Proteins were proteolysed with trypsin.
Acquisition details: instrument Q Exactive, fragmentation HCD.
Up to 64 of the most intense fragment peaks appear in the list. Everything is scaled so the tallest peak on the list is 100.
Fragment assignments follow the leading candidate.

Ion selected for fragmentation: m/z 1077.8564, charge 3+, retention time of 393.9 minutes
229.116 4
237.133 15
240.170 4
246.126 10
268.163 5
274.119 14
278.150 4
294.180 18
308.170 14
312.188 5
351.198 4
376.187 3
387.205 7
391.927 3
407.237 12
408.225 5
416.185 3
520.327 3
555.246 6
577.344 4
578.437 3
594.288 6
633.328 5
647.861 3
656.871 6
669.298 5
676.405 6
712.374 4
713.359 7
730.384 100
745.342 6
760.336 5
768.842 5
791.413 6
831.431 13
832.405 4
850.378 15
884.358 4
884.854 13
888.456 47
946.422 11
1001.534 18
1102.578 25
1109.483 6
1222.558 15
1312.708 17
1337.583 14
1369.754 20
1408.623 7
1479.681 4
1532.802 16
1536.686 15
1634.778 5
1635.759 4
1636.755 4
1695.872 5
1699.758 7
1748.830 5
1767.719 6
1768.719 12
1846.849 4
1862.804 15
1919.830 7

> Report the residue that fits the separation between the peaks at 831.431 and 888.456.
It works out to 57.025, which fits glycine (G) (residue mass 57.021).

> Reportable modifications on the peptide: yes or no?
No modification to report.

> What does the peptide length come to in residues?
It has 29 residues.

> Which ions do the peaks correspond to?
int. LD: 229.12
int. GPI: 268.16
y2: 294.18
int. PIT: 312.19
y3: 408.23
b4: 416.19
b10(2+): 555.25
y5: 633.33
y12-H2O(2+): 647.86
y12(2+): 656.87
b12(2+): 669.30
y6-NH3: 713.36
y6: 730.38
b7: 745.34
b14-NH3(2+): 760.34
b14(2+): 768.84
y7: 831.43
b15(2+): 850.38
y8: 888.46
b9: 946.42
y9: 1001.53
y10: 1102.58
b10: 1109.48
b11: 1222.56
y12: 1312.71
b12: 1337.58
y13: 1369.75
b13: 1408.62
y14: 1532.80
b14: 1536.69
y15: 1695.87
b15: 1699.76
b16: 1862.80
b17: 1919.83

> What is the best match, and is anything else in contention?
SRGDESLSNYLDAQYYGPITIGTPPQNFK [secure]

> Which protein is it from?
Peptidase A1 domain-containing protein (TRIADDRAFT_36922, B3RK44, Trichoplax adhaerens), residues 53 to 81.

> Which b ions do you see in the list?
b4, b7, b9, b10, b11, b12, b13, b14, b15, b16 and b17.